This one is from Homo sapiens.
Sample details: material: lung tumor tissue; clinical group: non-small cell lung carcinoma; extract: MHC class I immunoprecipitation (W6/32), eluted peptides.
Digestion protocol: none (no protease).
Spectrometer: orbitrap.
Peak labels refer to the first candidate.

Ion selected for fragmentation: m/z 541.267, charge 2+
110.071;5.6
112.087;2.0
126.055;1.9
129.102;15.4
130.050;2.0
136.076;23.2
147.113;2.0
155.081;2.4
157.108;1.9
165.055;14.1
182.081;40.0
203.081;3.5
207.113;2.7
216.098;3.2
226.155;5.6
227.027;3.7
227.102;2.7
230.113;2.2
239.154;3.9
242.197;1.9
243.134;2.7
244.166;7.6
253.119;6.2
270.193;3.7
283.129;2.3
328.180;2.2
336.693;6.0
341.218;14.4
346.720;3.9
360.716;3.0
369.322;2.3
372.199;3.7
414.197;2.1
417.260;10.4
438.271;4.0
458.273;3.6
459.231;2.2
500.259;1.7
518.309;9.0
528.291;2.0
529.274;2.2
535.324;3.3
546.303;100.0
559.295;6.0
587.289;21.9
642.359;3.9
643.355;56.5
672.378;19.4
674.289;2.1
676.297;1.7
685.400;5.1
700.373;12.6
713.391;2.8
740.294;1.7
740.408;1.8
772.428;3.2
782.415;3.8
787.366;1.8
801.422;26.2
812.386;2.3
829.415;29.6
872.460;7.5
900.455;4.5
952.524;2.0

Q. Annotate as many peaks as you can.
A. 182.08 y(1) | 253.12 y(2) | 216.10 b(2) | 372.20 b(3) | 459.23 b(4) | 587.29 b(5) | 700.37 b(6) | 829.42 b(7) | 900.46 b(8) | 812.39 b(7)-NH3 | 559.30 a(5) | 672.38 a(6) | 801.42 a(7) | 872.46 a(8) | 500.26 int QRSQ | 112.09 immonium R-NH3 | 136.08 immonium Y

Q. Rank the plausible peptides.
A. SQRSQLEAY
Confidence in the match: confident
Likely interfering peptide: RIFEPPPPK/2 at m/z 540.81, with 147.11 y(1) | 244.17 y(2) | 270.19 b(2) | 341.22 y(3) | 417.26 b(3) | 438.27 y(4) | 535.32 y(5) | 546.30 b(4) | 643.36 b(5) | 740.41 b(6)